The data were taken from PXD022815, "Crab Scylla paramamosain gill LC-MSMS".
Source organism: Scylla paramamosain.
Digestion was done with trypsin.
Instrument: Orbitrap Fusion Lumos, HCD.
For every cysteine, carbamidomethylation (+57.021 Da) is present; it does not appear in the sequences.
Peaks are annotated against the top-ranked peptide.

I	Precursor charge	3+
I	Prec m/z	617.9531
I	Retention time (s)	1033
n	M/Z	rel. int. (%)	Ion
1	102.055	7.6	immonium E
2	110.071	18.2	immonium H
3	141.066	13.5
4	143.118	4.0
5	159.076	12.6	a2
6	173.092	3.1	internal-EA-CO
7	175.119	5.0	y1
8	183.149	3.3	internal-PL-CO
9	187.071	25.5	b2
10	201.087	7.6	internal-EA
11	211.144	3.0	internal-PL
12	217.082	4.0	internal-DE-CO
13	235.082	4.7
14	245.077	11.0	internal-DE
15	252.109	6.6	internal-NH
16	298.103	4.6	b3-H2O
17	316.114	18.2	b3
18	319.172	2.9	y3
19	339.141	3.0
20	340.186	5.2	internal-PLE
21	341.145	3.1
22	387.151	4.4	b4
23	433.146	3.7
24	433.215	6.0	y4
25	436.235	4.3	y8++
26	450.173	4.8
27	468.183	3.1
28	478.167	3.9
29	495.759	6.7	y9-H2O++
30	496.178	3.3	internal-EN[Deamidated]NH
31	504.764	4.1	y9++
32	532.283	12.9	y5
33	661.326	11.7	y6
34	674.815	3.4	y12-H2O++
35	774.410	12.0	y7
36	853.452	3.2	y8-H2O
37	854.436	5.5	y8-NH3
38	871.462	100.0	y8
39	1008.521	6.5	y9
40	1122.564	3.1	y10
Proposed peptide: ADEAVEN[Deamidated]NHPLEVNSGR
Reliability: fairly high, 85%
Other possibilities: ADEAVENN[Deamidated]HPLEVNSGR (very low, 10%)
Modifications: deamidation on N7; Molecular formula: C75H118N24O31; Mass error: -1.1 ppm; Explained intensity: 88%; Bond coverage: 12 of 16